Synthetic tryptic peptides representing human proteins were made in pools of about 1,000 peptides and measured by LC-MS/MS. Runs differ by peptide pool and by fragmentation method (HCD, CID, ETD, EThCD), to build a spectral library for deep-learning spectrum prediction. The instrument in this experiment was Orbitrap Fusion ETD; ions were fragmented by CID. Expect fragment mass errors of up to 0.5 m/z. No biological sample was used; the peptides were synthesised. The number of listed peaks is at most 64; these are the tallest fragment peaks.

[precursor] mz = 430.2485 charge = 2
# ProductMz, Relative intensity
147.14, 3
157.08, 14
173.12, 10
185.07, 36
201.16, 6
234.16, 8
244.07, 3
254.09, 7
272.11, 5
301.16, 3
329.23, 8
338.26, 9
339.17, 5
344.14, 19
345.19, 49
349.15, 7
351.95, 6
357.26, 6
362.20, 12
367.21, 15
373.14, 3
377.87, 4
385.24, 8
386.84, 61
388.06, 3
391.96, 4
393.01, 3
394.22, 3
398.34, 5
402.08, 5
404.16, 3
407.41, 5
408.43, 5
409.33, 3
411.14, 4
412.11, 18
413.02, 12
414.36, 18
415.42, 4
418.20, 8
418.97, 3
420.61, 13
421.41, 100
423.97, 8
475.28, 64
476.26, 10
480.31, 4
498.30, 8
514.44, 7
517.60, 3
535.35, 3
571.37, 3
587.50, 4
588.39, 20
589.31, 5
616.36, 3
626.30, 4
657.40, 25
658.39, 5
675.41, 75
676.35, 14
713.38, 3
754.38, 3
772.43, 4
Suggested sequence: SPSILQSK
Conf.: firm, 99%
PTMs: none
Chemical formula: C37H66N10O13
Explained intensity: 75%
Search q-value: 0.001
Neutral mass: 858.482 Da
Stretches of unproven order: none
Fragment ions: 147.14: y1; 157.08: a2; 185.07: b2; 234.16: y2; 244.07: a3; 254.09: b3-H2O; 272.11: b3; 329.23: y6-H2O++; 338.26: y6++; 344.14: y3-H2O; 345.19: y3-NH3; 362.20: y3; 367.21: b4-H2O; 385.24: b4; 386.84: y7++; 421.41: p-H2O++; 475.28: y4; 476.26: y4 M+1; 480.31: b5-H2O; 498.30: b5; 571.37: y5-NH3; 588.39: y5; 589.31: y5 M+1; 626.30: b6; 657.40: y6-H2O; 675.41: y6; 676.35: y6 M+1; 713.38: b7; 754.38: y7-H2O; 772.43: y7